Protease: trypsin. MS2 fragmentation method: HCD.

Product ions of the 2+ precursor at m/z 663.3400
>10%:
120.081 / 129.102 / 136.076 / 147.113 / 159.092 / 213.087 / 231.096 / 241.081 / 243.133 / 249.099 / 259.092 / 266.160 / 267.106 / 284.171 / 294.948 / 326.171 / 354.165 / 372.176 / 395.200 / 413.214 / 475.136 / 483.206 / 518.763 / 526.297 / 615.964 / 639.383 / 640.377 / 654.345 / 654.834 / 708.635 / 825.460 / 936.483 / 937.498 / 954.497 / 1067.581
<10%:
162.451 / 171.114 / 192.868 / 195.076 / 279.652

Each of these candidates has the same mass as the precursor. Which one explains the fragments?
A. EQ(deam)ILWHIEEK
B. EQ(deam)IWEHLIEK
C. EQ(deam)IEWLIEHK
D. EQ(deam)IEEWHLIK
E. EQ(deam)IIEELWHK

Answer: C

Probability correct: 0.99
Explained peaks: 147.113 -> y_1, 284.171 -> y_2, 413.214 -> y_3, 526.297 -> y_4, 639.383 -> y_5, 825.460 -> y_6, 954.497 -> y_7, 1067.581 -> y_8, 259.092 -> b_2, 372.176 -> b_3, 129.102 -> y_1-H2O, 266.160 -> y_2-H2O, 395.200 -> y_3-H2O, 936.483 -> y_7-H2O, 241.081 -> b_2-H2O, 354.165 -> b_3-H2O, 483.206 -> b_4-H2O, 231.096 -> a_2, 243.133 -> int. Q(deam)I, 249.099 -> int. EH-H2O, 267.106 -> int. EH, 159.092 -> imm. W